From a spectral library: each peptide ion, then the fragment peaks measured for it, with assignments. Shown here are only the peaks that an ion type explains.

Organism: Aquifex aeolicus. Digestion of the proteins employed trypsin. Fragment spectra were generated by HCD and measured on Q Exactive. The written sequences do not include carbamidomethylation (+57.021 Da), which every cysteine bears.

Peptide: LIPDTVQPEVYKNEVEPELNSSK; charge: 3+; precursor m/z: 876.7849
199.180 / 87.3 [a2]
213.087 / 28.1 [int(PD)]
227.175 / 20.4 [b2]
296.124 / 13.5 [int(PDT-H2O)]
314.134 / 38.5 [int(PDT)]
321.177 / 8.2 [y3]
326.171 / 9.1 [int(IPD)]
413.203 / 23.0 [int(PDTV)]
435.220 / 12.8 [y4]
541.261 / 47.5 [int(PDTVQ)]
548.306 / 10.7 [y5]
768.878 / 7.4 [y13++]
774.398 / 75.8 [y7]
801.396 / 45.4 [y21+++]
903.440 / 26.5 [y8]
922.949 / 12.8 [y16-NH3++]
931.461 / 100.0 [y16++]
986.490 / 14.2 [y17-H2O++]
986.981 / 45.3 [y17-NH3++]
995.491 / 14.0 [y17++]
1002.505 / 20.5 [y9]
1045.030 / 14.1 [y18++]
1095.549 / 21.4 [y19++]
1131.549 / 8.3 [y10]
1153.063 / 16.7 [y20++]
1193.082 / 8.9 [y21-NH3++]
1201.591 / 71.9 [y21++]
1245.592 / 24.0 [y11]
1373.681 / 9.0 [y12]
1536.751 / 11.5 [y13]
1861.910 / 21.7 [y16]
Confidence in the match: 0.99